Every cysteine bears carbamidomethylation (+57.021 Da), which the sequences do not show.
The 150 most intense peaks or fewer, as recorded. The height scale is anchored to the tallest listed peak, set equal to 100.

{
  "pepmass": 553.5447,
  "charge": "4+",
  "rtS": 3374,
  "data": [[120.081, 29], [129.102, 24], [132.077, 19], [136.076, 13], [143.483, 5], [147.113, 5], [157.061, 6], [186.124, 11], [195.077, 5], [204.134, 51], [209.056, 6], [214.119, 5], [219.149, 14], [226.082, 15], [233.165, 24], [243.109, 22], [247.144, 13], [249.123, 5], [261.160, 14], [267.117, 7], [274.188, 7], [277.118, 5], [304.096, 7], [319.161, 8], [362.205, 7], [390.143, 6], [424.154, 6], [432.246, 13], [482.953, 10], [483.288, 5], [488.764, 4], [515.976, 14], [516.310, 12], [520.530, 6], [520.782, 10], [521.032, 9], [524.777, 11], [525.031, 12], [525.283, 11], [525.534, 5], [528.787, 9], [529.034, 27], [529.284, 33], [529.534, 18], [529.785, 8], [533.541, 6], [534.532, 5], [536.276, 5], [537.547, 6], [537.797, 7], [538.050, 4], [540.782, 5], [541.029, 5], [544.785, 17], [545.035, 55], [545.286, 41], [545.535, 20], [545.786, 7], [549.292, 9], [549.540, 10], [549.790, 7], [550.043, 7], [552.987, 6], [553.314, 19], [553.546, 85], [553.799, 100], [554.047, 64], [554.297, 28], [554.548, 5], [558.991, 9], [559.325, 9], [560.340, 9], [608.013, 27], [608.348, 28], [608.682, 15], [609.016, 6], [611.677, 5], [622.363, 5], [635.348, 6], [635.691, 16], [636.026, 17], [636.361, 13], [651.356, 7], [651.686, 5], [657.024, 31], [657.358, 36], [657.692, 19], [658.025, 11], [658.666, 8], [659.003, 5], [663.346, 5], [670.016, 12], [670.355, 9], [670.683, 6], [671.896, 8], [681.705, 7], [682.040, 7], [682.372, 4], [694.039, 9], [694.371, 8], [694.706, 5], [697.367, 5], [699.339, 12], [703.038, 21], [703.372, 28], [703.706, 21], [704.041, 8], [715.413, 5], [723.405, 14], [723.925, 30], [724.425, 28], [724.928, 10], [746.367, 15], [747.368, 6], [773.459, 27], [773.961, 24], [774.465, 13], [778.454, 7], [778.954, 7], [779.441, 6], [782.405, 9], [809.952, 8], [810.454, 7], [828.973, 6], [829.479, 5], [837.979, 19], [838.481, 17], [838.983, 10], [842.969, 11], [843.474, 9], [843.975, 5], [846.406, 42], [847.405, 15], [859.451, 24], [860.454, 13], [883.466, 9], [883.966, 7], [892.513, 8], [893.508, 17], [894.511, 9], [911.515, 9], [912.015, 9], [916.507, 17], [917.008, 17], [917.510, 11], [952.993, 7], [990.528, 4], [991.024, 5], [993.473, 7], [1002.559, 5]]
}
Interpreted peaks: imm. F 120.08, y1-H2O+ 129.10, imm. Y 136.08, y1+ 147.11, y2-H2O+ 186.12, y2+ 204.13, b2-NH3+ 226.08, b2+ 243.11, y3+ 319.16, y6++ 362.21, b3+ 390.14, internal-M(ox)FE 424.15, y4+ 432.25, y13+++ 482.95, y13+++ isotope 483.29, y14+++ 515.98, y14+++ isotope 516.31, y18++++ 525.03, y18++++ isotope 525.28, y18++++ 2nd isotope 525.53, precursor-CH4SO++++ 537.55, precursor-CH4SO++++ isotope 537.80, precursor-CH4SO++++ 2nd isotope 538.05, precursor-NH3++++ 549.29, precursor-NH3++++ isotope 549.54, precursor-NH3++++ 2nd isotope 549.79, precursor-NH3++++ 3rd isotope 550.04, precursor++++ 553.55, precursor++++ isotope 553.80, precursor++++ 2nd isotope 554.05, precursor++++ 3rd isotope 554.30, y15+++ 558.99, y15+++ isotope 559.33, y5+ 560.34, y16+++ 608.01, y16+++ isotope 608.35, y16+++ 2nd isotope 608.68, y16+++ 3rd isotope 609.02, y17+++ 657.02, y17+++ isotope 657.36, y17+++ 2nd isotope 657.69, y17+++ 3rd isotope 658.03, b17+++ 670.02, b17+++ isotope 670.36, y13-NH3++ 715.41, y6+ 723.41, y13++ 723.93, y13++ isotope 724.43, y13++ 2nd isotope 724.93, y14++ 773.46, y14++ isotope 773.96, y14++ 2nd isotope 774.47, y15-H2O++ 828.97, y15-H2O++ isotope 829.48, y15++ 837.98, y15++ isotope 838.48, y15++ 2nd isotope 838.98, y8+ 893.51, y8+ isotope 894.51, y16++ 911.52, y16++ isotope 912.02
Rank 1: NQM(ox)FEVGNRLLGIYKIDGK
Assignment confidence: confident, 99%
Elemental formula: C98H159N27O29S
Monoisotopic mass: 2210.1518 Da
Matched intensity: 52%
Bonds covered: 13 of 18
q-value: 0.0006
Neutral mass: 2210.150 Da

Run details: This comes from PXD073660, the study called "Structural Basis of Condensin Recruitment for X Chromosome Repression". Species: Caenorhabditis elegans. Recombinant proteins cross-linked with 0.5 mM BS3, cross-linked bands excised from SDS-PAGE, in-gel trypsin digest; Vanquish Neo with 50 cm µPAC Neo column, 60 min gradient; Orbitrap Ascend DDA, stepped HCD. The digest was prepared with trypsin. The instrument used was Orbitrap Ascend.